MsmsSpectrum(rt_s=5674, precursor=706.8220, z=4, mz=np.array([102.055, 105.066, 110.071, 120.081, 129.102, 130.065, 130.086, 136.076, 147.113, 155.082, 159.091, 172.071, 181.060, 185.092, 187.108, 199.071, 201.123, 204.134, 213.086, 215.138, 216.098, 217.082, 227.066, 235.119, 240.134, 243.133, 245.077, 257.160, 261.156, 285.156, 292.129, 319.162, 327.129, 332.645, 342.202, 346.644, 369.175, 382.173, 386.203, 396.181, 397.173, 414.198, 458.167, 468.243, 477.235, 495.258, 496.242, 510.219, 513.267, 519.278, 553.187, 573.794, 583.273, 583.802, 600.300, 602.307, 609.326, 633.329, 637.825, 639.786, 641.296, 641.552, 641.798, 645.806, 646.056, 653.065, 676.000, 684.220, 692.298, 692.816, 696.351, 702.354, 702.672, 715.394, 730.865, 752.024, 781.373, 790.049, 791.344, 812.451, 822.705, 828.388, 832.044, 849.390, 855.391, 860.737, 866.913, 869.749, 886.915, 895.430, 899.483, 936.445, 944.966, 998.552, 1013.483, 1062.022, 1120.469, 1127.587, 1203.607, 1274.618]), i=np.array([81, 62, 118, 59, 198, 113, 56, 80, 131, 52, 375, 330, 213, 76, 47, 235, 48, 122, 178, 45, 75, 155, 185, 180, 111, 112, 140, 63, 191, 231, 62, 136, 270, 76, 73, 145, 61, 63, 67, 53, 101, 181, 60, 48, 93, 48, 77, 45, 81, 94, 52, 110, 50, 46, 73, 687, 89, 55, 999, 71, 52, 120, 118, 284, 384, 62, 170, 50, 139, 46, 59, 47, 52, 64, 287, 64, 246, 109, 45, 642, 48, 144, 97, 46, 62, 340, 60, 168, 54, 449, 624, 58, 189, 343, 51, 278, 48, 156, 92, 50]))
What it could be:
1. EDPDNMPHVGGNTWAGGTGGRDTAGLGGK (99%)
Molecular formula: C116H178N38O43S
Monoisotopic mass: 2823.2631 Da
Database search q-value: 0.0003
Protein: von Willebrand factor A domain-containing protein 8 (VWA8, A3KMH1)
Location: 1556-1584
Identified fragments:
102.055 → a1
110.071 → H immonium
129.102 → y1-H2O
130.086 → y1-NH3
147.113 → y1
159.091 → W immonium
172.071 → int. GN
185.092 → int. DP-CO
187.108 → y2-NH3
204.134 → y2
213.086 → int. DP
216.098 → int. NT
217.082 → a2
227.066 → b2-H2O
235.119 → int. PH
245.077 → b2
261.156 → y3
285.156 → int. GLGG
327.129 → int. PDN
458.167 → int. PDNM
553.187 → b5-H2O
573.794 → y13 2+
602.307 → y14 2+
637.825 → y15 2+
645.806 → y27 4+
646.056 → y27 4+ M+1
676.000 → y22 3+
730.865 → y16 2+
752.024 → y24 3+
790.049 → y25 3+
828.388 → y26 3+
860.737 → y27 3+
866.913 → y19 2+
886.915 → y20-NH3 2+
895.430 → y20 2+
936.445 → y21-NH3 2+
944.966 → y21 2+
1062.022 → y23 2+
1203.607 → y14

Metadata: Species of origin: Homo sapiens. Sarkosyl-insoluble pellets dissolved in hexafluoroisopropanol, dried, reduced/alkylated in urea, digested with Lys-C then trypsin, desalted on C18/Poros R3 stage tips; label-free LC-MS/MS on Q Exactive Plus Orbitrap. Recorded for this sample: material: brain; extract: sarkosyl-insoluble fraction; method: label-free LC-MS/MS, Q Exactive Plus. The proteins were cleaved with trypsin. The method of fragmentation was HCD.